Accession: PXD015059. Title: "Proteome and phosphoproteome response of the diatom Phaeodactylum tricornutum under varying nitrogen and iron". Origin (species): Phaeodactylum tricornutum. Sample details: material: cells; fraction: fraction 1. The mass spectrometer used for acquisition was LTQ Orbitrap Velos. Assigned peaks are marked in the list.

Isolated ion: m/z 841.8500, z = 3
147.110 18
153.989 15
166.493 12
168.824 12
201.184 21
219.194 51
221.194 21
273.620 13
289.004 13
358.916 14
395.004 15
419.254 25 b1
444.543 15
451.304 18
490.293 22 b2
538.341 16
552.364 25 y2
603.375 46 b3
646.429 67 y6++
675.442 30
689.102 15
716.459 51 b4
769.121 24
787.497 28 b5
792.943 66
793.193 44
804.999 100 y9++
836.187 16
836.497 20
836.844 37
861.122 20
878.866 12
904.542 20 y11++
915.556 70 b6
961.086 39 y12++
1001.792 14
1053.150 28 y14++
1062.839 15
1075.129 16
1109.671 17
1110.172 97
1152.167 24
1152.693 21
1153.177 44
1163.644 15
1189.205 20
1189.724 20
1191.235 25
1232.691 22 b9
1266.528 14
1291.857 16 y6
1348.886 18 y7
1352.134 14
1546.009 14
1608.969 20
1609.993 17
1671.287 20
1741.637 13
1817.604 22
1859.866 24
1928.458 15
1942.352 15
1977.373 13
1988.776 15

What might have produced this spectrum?
  (itraq8)-NAIIAQPYGPPK(itraq8)ITK(itraq8)	secure

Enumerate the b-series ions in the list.
b1, b2, b3, b4, b5, b6 and b9.

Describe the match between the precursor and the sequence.
Referenced to the computed m/z of 841.8524, the error is -2.8 ppm.